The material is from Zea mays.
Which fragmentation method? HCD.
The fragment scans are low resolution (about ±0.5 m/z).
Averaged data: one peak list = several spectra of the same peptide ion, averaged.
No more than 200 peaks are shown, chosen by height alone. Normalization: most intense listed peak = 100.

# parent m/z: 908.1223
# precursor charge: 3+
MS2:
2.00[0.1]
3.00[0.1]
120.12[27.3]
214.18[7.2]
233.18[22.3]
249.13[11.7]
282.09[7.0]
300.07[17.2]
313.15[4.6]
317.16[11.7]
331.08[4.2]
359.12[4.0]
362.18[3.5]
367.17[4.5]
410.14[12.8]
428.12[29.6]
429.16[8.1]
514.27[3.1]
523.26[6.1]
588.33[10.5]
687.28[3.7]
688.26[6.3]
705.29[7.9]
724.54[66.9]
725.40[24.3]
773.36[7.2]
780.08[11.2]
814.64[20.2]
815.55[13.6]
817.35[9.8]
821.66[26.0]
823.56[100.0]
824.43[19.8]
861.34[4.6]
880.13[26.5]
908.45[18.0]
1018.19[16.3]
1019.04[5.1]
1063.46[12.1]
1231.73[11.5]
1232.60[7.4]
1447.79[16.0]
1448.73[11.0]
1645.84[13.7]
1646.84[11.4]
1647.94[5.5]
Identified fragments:
588.33  y4
725.40  y5
1063.46  y8
1447.79  y11
724.54  y11++
1645.84  y13
823.56  y13++
880.13  y14++
1018.19  y16++
1231.73  y20++
688.26  b6
687.28  b12++
523.26  y8-H2O++
814.64  y13-H2O++
233.18  a2
773.36  a7
821.66  b14-H2O++ or y20+++
120.12  immonium F
1448.73  y11 isotope
1646.84  y13 isotope
First choice: FLPDSQIYIPTPTWSNHHNIWR - 0.90
Molecular formula: C128H180N34O33
Theoretical neutral mass: 2721.3452 Da
Intensity explained: 65%
Bond coverage: 9 of 21